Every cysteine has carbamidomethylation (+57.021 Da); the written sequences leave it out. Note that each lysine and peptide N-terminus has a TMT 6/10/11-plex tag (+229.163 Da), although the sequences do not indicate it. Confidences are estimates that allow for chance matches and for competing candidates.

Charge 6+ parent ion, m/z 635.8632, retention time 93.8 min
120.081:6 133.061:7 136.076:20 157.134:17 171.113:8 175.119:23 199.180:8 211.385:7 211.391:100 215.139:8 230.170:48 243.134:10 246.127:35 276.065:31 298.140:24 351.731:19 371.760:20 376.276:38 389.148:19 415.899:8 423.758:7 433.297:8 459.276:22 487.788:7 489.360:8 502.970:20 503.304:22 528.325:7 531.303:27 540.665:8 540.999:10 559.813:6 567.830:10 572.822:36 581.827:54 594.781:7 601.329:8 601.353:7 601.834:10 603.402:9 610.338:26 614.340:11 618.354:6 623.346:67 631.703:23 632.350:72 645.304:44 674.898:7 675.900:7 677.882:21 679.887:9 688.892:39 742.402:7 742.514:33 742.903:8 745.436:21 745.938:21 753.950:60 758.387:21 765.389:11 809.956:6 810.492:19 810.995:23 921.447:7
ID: KDGSASGTTLLEALDCILPPTRPTDKPLR
ID confidence: very high, 99%
Mods: only the fixed ones | Formula: C158[13C]12H288N41[15N]3O51S | Matched intensity: 60% | Bond coverage: 15 of 28 | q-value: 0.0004
Fragment assignments:
* 175.119 = y1
* 215.139 = internal-TL
* 230.170 = tag ion
* 243.134 = internal-LE
* 276.065 = internal-DC
* 351.731 = b2 2+
* 371.760 = y4 2+
* 389.148 = internal-LDC
* 423.758 = b4 2+
* 459.276 = b5 2+
* 502.970 = y11 3+
* 503.304 = y11 3+ M+1
* 528.325 = y7 2+
* 531.303 = b7 2+
* 540.665 = y12 3+
* 540.999 = y12 3+ M+1
* 572.822 = b8-H2O 2+
* 581.827 = b8 2+
* 623.346 = b9-H2O 2+
* 631.703 = y14 3+
* 632.350 = b9 2+
* 679.887 = b10-H2O 2+
* 688.892 = b10 2+
* 742.514 = y4
* 745.436 = b11 2+
* 745.938 = b11 2+ M+1
* 753.950 = y11 2+
* 809.956 = b12 2+
* 810.492 = y12 2+
* 810.995 = y12 2+ M+1

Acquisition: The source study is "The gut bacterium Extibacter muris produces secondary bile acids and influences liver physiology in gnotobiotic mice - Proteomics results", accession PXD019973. Biological source: Mus musculus. Enzymatic digestion was performed using trypsin. Mass spectrometer used: Q Exactive HF.